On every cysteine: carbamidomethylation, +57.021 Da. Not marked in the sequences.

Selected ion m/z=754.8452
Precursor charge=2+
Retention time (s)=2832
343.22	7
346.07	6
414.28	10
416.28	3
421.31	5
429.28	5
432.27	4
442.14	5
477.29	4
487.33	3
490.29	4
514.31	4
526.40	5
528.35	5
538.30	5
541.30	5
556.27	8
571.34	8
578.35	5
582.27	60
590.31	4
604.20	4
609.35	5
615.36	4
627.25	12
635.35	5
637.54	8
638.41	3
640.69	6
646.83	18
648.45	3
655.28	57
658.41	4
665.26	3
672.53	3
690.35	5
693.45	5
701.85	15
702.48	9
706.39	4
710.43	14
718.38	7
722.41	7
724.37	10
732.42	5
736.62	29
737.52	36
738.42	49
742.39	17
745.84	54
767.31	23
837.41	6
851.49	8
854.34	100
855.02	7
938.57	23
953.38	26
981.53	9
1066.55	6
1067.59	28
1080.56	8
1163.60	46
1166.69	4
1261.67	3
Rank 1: SEEPLVSGDYNGNK
Assignment confidence: 99%
Next best: none close
Mods: none
Matched intensity: 57%
Cleavages seen: 8 of 13
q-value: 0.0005
Measured neutral mass: 1507.676 Da
Residues whose order the peaks leave open: S1-E2, D9-Y10, N11-K14
Peak annotations:
* 432.27 = y4
* 710.43 = y6
* 767.31 = y7
* 854.34 = y8
* 953.38 = y9
* 477.29 = y9(2+)
* 1066.55 = y10
* 1163.60 = y11
* 582.27 = y11(2+)
* 646.83 = y12(2+)
* 346.07 = b3
* 556.27 = b5
* 655.28 = b6
* 742.39 = b7
* 414.28 = y4-H2O
* 837.41 = y8-NH3
* 702.48 = y13-H2O(2+)
* 538.30 = b5-H2O
* 724.37 = b7-H2O
* 627.25 = a6
* 745.84 = precursor-H2O(2+)

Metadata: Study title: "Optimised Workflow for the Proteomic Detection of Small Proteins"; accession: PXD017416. Species: Bacillus subtilis subsp. subtilis str. 168. The sample: strain: 168 trp+; material: cells; extract: trypsin digest; method: LTQ Orbitrap Elite, CID. For digestion, trypsin was used. Acquired with CID fragmentation. Fragment tolerance: 0.5 m/z.